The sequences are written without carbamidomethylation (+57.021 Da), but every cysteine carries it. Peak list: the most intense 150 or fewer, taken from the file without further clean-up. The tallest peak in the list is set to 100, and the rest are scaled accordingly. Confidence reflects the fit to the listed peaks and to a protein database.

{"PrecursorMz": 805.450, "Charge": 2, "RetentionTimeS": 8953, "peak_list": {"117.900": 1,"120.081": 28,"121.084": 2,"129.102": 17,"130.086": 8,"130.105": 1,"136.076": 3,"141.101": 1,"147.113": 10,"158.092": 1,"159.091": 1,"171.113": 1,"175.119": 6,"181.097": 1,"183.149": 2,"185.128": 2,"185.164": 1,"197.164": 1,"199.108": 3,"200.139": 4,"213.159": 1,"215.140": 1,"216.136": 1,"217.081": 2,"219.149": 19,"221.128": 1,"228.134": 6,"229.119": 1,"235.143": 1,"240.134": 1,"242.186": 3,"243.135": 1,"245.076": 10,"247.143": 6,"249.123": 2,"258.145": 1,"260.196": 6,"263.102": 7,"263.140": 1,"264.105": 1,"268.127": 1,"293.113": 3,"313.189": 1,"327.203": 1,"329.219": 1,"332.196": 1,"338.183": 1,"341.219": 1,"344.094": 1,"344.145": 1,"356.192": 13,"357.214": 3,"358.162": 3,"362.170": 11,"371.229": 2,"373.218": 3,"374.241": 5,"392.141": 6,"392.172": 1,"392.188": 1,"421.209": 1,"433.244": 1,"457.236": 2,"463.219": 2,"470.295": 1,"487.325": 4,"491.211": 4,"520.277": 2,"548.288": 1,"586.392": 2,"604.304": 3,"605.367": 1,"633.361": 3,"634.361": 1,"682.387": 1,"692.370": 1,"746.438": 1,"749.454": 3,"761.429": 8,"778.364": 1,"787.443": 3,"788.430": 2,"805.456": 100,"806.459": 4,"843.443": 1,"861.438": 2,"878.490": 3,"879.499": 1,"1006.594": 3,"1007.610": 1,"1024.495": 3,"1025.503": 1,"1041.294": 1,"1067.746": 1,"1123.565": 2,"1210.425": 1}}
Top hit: VFDEIKEYVLNLK, probability 99%
PTMs: none
Molecular formula: C76H120N16O22
Theoretical neutral mass: 1608.8763 Da
Bonds covered: 11 of 12
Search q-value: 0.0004
Matched peaks:
- 120.081: immonium F
- 219.149: a2
- 129.102: y1-H2O
- 362.170: b3
- 147.113: y1
- 245.076: DE internal
- 130.086: y1-NH3
- 263.102: FD internal
- 260.196: y2
- 228.134: LN internal
- 247.143: b2
- 374.241: y3
- 487.325: y4
- 200.139: LN-CO internal
- 491.211: b4
- 136.076: immonium Y
- 1006.594: y8
- 357.214: y3-NH3
- 293.113: EY internal
- 1024.495: b8
- 242.186: y2-H2O
- 749.454: y6
- 604.304: b5
- 358.162: DEI internal
- 878.490: y7
- 861.438: b7
- 463.219: a4
- 1123.565: b9
- 217.081: DE-CO internal
- 520.277: KEYV internal
- 121.084: immonium F 13C
- 371.229: EIK internal
- 586.392: y5
- 327.203: VLN internal
- 1025.503: b8 13C
- 258.145: KE internal
- 235.143: YV-CO internal
- 421.209: KEY internal
- 263.140: YV internal
- 243.135: EI internal
- 213.159: VL internal
- 215.140: EI-CO internal
- 682.387: y11(2+)
- 879.499: y7 13C
- 130.105: y1-H2O 13C
- 470.295: y4-NH3
- 264.105: FD internal 13C
- 240.134: KE-H2O internal
- 341.219: LNL internal
- 185.164: VL-CO internal

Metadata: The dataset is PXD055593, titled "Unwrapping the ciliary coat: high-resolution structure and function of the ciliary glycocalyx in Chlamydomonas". Taxonomy: Chlamydomonas reinhardtii. Experimental condition: strain: M32; genotype: wild type; material: isolated cilia. Digestion of the proteins employed trypsin. Precursors were fragmented using HCD; instrument: Q Exactive HF.